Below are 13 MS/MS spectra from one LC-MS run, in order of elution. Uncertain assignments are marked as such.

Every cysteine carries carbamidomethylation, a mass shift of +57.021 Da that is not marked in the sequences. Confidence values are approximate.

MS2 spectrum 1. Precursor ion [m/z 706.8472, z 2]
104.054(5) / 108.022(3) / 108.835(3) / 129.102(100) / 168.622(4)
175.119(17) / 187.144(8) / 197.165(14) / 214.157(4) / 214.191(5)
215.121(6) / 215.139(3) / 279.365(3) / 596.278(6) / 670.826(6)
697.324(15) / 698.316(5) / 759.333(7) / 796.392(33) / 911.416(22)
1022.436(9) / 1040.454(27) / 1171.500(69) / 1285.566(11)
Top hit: KIMEDVTSGNYR, probability 99%
Calculated monoisotopic mass: 1411.6766 Da; Precursor mass error: +2.3 ppm
Peak assignments:
m/z 104.054: M immonium
m/z 175.119: y1
m/z 214.191: a2
m/z 596.278: y5
m/z 697.324: y6
m/z 796.392: y7
m/z 911.416: y8
m/z 1040.454: y9
m/z 1171.500: y10

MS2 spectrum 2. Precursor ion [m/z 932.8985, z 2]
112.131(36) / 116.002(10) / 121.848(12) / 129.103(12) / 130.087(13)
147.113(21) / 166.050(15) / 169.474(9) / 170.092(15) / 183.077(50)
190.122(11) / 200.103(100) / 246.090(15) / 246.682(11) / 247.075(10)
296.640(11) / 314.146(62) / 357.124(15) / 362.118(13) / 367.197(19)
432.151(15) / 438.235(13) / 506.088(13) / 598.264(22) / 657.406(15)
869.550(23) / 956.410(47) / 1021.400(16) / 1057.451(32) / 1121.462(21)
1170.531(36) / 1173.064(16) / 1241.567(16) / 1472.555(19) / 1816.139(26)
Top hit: AQNMDALTSM(+15.99)STCAGYK, probability 90%
Calculated monoisotopic mass: 1863.7801 Da; Precursor mass error: +1.2 ppm
Peak assignments:
m/z 129.103: y1-H2O
m/z 130.087: y1-NH3
m/z 147.113: y1
m/z 183.077: b2-NH3
m/z 200.103: b2
m/z 246.090: int(NM)
m/z 247.075: int(MD)
m/z 314.146: b3
m/z 367.197: y3
m/z 438.235: y4
m/z 598.264: y5
m/z 956.410: y9-CH4SO
m/z 1121.462: y10

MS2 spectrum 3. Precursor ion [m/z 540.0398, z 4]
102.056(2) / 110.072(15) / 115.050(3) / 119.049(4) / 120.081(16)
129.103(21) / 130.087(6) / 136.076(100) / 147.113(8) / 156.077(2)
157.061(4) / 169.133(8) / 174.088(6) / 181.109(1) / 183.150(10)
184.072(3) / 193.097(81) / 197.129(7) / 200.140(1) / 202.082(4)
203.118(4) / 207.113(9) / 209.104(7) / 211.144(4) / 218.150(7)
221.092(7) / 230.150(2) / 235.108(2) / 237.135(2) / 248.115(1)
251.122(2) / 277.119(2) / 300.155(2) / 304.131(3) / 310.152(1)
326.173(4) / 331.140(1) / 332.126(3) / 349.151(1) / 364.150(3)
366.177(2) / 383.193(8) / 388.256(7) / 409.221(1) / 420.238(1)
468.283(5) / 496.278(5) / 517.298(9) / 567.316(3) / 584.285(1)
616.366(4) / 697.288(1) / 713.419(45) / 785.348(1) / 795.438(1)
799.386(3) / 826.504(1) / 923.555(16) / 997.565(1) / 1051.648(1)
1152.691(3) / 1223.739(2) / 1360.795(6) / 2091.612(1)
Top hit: GYNSFEVHATKPLPVEGIAK, probability 99%
Calculated monoisotopic mass: 2156.1266 Da; Precursor mass error: +1.6 ppm
Peak assignments:
m/z 102.056: E immonium
m/z 110.072: H immonium
m/z 120.081: F immonium
m/z 129.103: y1-H2O
m/z 130.087: y1-NH3
m/z 136.076: Y immonium
m/z 147.113: y1
m/z 169.133: int(PV-CO)
m/z 174.088: int(NS-CO)
m/z 181.109: int(HA-CO)
m/z 183.150: int(PL-CO)
m/z 184.072: int(NS-H2O)
m/z 193.097: a2
m/z 197.129: int(PV)
m/z 200.140: y2-H2O
m/z 202.082: int(NS)
m/z 207.113: int(SF-CO)
m/z 209.104: int(HA)
m/z 211.144: int(PL)
m/z 218.150: y2
m/z 221.092: b2
m/z 230.150: int(TK)
m/z 235.108: int(SF)
m/z 237.135: int(VH)
m/z 277.119: int(FE)
m/z 300.155: int(EGI)
m/z 310.152: int(HAT)
m/z 326.173: int(PVE)
m/z 331.140: int(NSF-H2O)
m/z 349.151: int(NSF)
m/z 364.150: int(SFE)
m/z 366.177: int(EVH)
m/z 383.193: int(PVEG)
m/z 388.256: y4
m/z 409.221: int(VHAT)
m/z 496.278: int(PVEGI)
m/z 517.298: y5
m/z 567.316: int(PVEGIA)
m/z 616.366: y6
m/z 713.419: y7
m/z 826.504: y8
m/z 923.555: y9
m/z 1051.648: y10
m/z 1152.691: y11
m/z 1223.739: y12
m/z 1360.795: y13

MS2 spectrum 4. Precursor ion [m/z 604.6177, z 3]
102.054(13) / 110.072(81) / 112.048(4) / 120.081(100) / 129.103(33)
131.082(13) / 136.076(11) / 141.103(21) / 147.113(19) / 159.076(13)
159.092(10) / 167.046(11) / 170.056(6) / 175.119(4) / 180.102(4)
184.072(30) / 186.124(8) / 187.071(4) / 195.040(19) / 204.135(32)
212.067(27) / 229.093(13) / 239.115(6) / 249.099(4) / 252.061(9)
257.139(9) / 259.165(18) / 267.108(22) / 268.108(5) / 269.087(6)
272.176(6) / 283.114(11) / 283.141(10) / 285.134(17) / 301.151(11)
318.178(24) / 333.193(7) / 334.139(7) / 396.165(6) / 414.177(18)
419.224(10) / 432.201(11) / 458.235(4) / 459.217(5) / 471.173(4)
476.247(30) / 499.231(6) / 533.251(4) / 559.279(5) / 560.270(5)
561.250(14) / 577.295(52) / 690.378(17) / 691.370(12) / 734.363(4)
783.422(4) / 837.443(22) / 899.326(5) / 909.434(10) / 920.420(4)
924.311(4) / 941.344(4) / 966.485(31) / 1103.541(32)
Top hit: NNGEFFHEFITGTNGK, probability 99%
Calculated monoisotopic mass: 1810.8275 Da; Precursor mass error: +2.1 ppm
Peak assignments:
m/z 102.054: E immonium
m/z 110.072: H immonium
m/z 120.081: F immonium
m/z 129.103: y1-H2O
m/z 131.082: int(TG-CO)
m/z 147.113: y1
m/z 159.076: int(TG)
m/z 186.124: y2-H2O
m/z 187.071: int(GE)
m/z 204.135: y2
m/z 212.067: b2-NH3
m/z 229.093: b2
m/z 239.115: int(HE-CO)
m/z 249.099: int(HE-H2O)
m/z 257.139: int(FH-CO)
m/z 267.108: int(HE)
m/z 268.108: b3-H2O
m/z 269.087: b3-NH3
m/z 285.134: int(FH)
m/z 301.151: y3-NH3
m/z 318.178: y3
m/z 334.139: int(GEF)
m/z 396.165: int(FHE-H2O)
m/z 414.177: int(FHE)
m/z 419.224: y4
m/z 432.201: int(FFH)
m/z 458.235: y5-H2O
m/z 459.217: y5-NH3
m/z 476.247: y5
m/z 559.279: y6-H2O
m/z 560.270: y6-NH3
m/z 561.250: int(EFFH)
m/z 577.295: y6
m/z 690.378: y7
m/z 837.443: y8
m/z 966.485: y9
m/z 1103.541: y10

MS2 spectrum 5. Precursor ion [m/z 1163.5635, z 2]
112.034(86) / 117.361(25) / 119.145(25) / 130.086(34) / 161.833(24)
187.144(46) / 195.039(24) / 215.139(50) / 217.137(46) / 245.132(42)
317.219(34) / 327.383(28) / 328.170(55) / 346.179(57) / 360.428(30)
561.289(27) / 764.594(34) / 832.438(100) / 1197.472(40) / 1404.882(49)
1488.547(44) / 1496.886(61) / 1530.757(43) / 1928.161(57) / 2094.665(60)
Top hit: IMTIETADSANM(+15.99)SIGTIDEGLK, probability 60%
Peak assignments:
m/z 130.086: y1-NH3
m/z 217.137: a2
m/z 245.132: b2
m/z 317.219: y3
m/z 328.170: b3-H2O
m/z 346.179: b3
m/z 561.289: y5
m/z 832.438: y8

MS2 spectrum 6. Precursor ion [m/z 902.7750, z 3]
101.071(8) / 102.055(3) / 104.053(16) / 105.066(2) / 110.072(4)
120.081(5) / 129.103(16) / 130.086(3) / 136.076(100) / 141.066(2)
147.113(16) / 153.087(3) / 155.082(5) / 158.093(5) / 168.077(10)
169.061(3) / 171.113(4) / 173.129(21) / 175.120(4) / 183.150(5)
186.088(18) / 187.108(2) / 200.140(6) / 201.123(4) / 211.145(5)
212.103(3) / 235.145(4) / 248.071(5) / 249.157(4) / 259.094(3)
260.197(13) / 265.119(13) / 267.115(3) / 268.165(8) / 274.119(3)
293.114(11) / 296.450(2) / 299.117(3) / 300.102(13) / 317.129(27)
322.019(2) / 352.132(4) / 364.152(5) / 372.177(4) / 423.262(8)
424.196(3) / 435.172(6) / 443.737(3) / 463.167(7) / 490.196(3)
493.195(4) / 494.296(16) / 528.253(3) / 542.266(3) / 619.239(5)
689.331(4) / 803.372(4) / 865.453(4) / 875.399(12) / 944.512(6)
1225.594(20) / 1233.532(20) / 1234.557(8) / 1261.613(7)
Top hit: YEAELKPIMGEVIGTAEGEFTHER, probability 90%
Calculated monoisotopic mass: 2705.3007 Da; Precursor mass error: +0.9 ppm
Peak assignments:
m/z 102.055: E immonium
m/z 104.053: M immonium
m/z 110.072: H immonium
m/z 120.081: F immonium
m/z 136.076: Y immonium
m/z 158.093: y1-NH3
m/z 171.113: int(IG)
m/z 175.120: y1
m/z 183.150: int(PI-CO)
m/z 211.145: int(PI)
m/z 265.119: a2
m/z 293.114: b2
m/z 364.152: b3
m/z 424.196: y3-NH3
m/z 493.195: b4
m/z 528.253: int(PIMGE)
m/z 542.266: y4
m/z 689.331: y5
m/z 875.399: y7
m/z 944.512: b8
m/z 1233.532: y11
m/z 1261.613: b11

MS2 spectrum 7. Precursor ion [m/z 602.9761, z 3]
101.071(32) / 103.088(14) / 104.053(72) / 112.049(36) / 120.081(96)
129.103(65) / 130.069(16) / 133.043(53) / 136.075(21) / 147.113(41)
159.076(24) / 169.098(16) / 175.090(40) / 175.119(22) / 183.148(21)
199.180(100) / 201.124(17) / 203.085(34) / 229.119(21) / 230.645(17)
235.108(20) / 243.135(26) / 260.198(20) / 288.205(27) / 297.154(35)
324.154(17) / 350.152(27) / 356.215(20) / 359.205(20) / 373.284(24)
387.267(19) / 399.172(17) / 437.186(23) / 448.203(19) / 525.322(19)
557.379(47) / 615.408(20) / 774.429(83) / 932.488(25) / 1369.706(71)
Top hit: MAFSPAQCADIIEILK, probability 90%
Calculated monoisotopic mass: 1805.9056 Da; Precursor mass error: +0.5 ppm
Peak assignments:
m/z 101.071: Q immonium
m/z 104.053: M immonium
m/z 120.081: F immonium
m/z 129.103: y1-H2O
m/z 133.043: C(cam) immonium
m/z 147.113: y1
m/z 175.090: a2
m/z 203.085: b2
m/z 260.198: y2
m/z 297.154: int(PAQ)
m/z 350.152: b3
m/z 356.215: int(IIE)
m/z 373.284: y3
m/z 437.186: b4
m/z 615.408: y5

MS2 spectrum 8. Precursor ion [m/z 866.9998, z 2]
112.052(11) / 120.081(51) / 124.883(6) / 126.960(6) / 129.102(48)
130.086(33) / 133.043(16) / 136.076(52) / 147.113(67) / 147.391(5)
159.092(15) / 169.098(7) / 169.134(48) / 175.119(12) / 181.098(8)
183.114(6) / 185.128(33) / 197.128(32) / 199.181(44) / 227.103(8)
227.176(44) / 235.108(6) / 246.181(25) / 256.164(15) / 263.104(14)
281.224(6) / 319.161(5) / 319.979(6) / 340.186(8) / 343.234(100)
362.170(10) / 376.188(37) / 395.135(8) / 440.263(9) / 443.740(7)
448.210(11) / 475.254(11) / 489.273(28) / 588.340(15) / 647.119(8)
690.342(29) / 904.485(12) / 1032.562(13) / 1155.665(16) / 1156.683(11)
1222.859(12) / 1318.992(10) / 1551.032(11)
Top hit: ILFDVIKEFEGVPVK, probability 99%
Calculated monoisotopic mass: 1731.9811 Da; Precursor mass error: +2.3 ppm
Peak assignments:
m/z 120.081: F immonium
m/z 129.102: y1-H2O
m/z 130.086: y1-NH3
m/z 147.113: y1
m/z 169.134: int(VP-CO)
m/z 197.128: int(VP)
m/z 199.181: a2
m/z 227.176: b2
m/z 235.108: int(FD-CO)
m/z 246.181: y2
m/z 263.104: int(FD)
m/z 343.234: y3
m/z 362.170: int(FDV)
m/z 376.188: int(LFD)
m/z 443.740: y8-H2O++
m/z 475.254: int(LFDV)
m/z 489.273: b4
m/z 588.340: b5
m/z 904.485: y8
m/z 1032.562: y9

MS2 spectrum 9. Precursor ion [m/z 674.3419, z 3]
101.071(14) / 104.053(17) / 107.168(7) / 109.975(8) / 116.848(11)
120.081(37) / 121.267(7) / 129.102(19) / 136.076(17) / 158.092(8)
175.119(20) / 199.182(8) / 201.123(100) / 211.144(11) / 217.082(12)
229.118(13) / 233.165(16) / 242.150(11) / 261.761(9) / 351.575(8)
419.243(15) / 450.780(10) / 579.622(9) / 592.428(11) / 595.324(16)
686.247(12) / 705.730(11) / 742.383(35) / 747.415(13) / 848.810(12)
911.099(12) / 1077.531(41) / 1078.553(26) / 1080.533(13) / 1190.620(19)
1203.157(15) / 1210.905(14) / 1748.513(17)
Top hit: DLMGSDVLISDQSLQIMR, probability 90%
Calculated monoisotopic mass: 2019.9969 Da; Precursor mass error: +3.4 ppm
Peak assignments:
m/z 101.071: Q immonium
m/z 104.053: M immonium
m/z 158.092: y1-NH3
m/z 175.119: y1
m/z 201.123: a2
m/z 229.118: b2
m/z 419.243: y3
m/z 747.415: y6
m/z 1077.531: y9
m/z 1190.620: y10

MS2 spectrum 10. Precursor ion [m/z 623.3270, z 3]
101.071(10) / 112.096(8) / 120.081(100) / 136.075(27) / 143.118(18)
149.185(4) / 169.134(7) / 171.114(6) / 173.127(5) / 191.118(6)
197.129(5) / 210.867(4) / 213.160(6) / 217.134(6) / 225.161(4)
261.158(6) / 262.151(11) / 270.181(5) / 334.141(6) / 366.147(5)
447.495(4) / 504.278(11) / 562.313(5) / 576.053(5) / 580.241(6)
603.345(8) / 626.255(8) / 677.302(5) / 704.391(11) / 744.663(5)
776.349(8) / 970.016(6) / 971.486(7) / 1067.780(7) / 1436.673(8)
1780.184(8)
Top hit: AFM(+15.99)VDPVFLQTVIESR, probability 90%
Calculated monoisotopic mass: 1866.9550 Da; Precursor mass error: +2.2 ppm
Peak assignments:
m/z 101.071: Q immonium
m/z 120.081: F immonium
m/z 169.134: int(PV-CO)
m/z 191.118: a2
m/z 197.129: int(PV)
m/z 213.160: int(VI)
m/z 261.158: int(FL)
m/z 262.151: y2
m/z 366.147: b3
m/z 504.278: y4
m/z 580.241: b5
m/z 603.345: y5
m/z 677.302: b6
m/z 704.391: y6

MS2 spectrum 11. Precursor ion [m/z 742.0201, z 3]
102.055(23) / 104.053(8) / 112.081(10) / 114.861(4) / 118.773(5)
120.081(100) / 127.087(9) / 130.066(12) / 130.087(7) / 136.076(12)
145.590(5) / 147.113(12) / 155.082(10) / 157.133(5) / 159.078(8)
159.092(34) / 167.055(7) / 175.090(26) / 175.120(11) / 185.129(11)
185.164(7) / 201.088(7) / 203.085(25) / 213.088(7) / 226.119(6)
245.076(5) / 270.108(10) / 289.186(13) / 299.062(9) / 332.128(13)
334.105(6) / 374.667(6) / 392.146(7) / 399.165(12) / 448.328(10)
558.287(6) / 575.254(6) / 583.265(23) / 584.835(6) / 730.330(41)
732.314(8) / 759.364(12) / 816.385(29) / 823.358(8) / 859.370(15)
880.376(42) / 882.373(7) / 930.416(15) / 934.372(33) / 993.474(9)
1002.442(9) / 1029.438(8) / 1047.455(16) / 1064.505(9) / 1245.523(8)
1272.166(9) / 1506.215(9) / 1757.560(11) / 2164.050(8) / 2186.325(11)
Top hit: MAEFGPDWIIALGGGSAM(+15.99)DAAK, probability 90%
Calculated monoisotopic mass: 2223.0340 Da; Precursor mass error: +2.0 ppm
Peak assignments:
m/z 102.055: E immonium
m/z 104.053: M immonium
m/z 120.081: F immonium
m/z 127.087: int(GP-CO)
m/z 130.087: y1-NH3
m/z 147.113: y1
m/z 155.082: int(GP)
m/z 157.133: int(IA-CO)
m/z 159.078: int(SA)
m/z 159.092: W immonium
m/z 175.090: a2
m/z 185.129: int(IA)
m/z 201.088: int(AE)
m/z 203.085: b2
m/z 213.088: int(PD)
m/z 270.108: int(GPD)
m/z 289.186: y3
m/z 332.128: b3
m/z 334.105: int(AM(+15.99)D)
m/z 374.667: y8-H2O++
m/z 399.165: int(PDW)
m/z 558.287: y6-CH4SO
m/z 759.364: y9-CH4SO
m/z 816.385: y10-CH4SO
m/z 823.358: y9
m/z 880.376: y10
m/z 934.372: b8
m/z 993.474: y11
m/z 1029.438: b9-H2O
m/z 1047.455: b9
m/z 1064.505: y12

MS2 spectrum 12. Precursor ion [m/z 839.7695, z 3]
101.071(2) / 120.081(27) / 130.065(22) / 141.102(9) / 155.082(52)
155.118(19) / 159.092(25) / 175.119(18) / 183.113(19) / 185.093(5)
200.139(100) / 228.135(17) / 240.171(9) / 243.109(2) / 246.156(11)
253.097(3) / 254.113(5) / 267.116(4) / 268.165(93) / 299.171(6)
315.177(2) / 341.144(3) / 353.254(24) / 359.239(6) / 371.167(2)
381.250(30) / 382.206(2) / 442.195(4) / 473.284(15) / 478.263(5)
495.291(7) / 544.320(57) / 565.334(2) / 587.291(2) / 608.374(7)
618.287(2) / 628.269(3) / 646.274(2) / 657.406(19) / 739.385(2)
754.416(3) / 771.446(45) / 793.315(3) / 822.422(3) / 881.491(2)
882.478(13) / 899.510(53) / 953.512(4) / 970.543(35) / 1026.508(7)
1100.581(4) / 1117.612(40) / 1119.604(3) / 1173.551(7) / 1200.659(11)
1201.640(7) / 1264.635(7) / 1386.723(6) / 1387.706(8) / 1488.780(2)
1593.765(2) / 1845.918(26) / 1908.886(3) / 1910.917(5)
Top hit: NIPGLLPSSSTWM(+15.99)FAQNIANLAR, probability 99%
Calculated monoisotopic mass: 2516.2846 Da; Precursor mass error: +0.8 ppm
Peak assignments:
m/z 101.071: Q immonium
m/z 120.081: F immonium
m/z 155.082: int(PG)
m/z 159.092: W immonium
m/z 175.119: y1
m/z 185.093: int(PS)
m/z 200.139: a2
m/z 228.135: b2
m/z 243.109: int(QN)
m/z 246.156: y2
m/z 268.165: int(IPG)
m/z 299.171: int(NIA)
m/z 359.239: y3
m/z 381.250: int(IPGL)
m/z 382.206: b4
m/z 473.284: y4
m/z 478.263: b5-NH3
m/z 495.291: b5
m/z 544.320: y5
m/z 565.334: int(PGLLPS)
m/z 608.374: b6
m/z 657.406: y6
m/z 754.416: y7-NH3
m/z 771.446: y7
m/z 882.478: y8-NH3
m/z 899.510: y8
m/z 953.512: y9-NH3
m/z 970.543: y9
m/z 1100.581: y10-NH3
m/z 1117.612: y10
m/z 1264.635: y11
m/z 1386.723: y12-CH4SO
m/z 1845.918: y17-CH4SO

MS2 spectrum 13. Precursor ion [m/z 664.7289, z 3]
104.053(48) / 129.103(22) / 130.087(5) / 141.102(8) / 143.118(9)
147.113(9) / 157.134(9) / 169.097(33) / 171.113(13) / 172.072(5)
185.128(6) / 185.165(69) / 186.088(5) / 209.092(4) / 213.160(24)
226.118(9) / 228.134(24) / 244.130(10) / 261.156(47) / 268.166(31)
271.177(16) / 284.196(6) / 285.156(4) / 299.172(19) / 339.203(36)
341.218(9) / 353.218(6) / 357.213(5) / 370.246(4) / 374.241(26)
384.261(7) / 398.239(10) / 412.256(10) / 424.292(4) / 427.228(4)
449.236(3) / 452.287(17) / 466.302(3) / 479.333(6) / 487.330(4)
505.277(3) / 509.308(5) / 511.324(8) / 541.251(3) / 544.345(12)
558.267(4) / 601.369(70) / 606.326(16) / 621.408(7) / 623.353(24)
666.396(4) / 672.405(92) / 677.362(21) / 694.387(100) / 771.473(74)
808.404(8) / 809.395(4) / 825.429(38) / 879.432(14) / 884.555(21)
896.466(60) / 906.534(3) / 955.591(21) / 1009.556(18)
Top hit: LVPAVALGNAMAIVAGGLLNK, probability 98%
Calculated monoisotopic mass: 1991.1602 Da; Precursor mass error: +2.4 ppm
Peak assignments:
m/z 104.053: M immonium
m/z 129.103: y1-H2O
m/z 130.087: y1-NH3
m/z 141.102: int(PA-CO)
m/z 143.118: int(AV-CO)
m/z 147.113: y1
m/z 157.134: int(AL-CO)
m/z 169.097: int(PA)
m/z 171.113: int(AV)
m/z 172.072: int(GN)
m/z 185.128: int(AL)
m/z 185.165: a2
m/z 186.088: int(NA)
m/z 213.160: b2
m/z 228.134: int(LN)
m/z 244.130: y2-NH3
m/z 261.156: y2
m/z 268.166: int(VPA)
m/z 284.196: int(VAL)
m/z 285.156: int(LGN)
m/z 299.172: int(AGGL)
m/z 339.203: int(PAVA)
m/z 341.218: int(LLN)
m/z 357.213: y3-NH3
m/z 374.241: y3
m/z 398.239: int(GLLN)
m/z 452.287: int(PAVAL)
m/z 487.330: y4
m/z 509.308: int(PAVALG)
m/z 544.345: y5
m/z 601.369: y6
m/z 672.405: y7
m/z 771.473: y8
m/z 884.555: y9
m/z 906.534: b10
m/z 955.591: y10

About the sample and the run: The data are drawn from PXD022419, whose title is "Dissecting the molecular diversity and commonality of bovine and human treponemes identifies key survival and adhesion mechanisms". Experimental condition: organism: Treponema pedis; material: cell pellet. The digest was prepared with trypsin. The spectra were recorded on Q Exactive.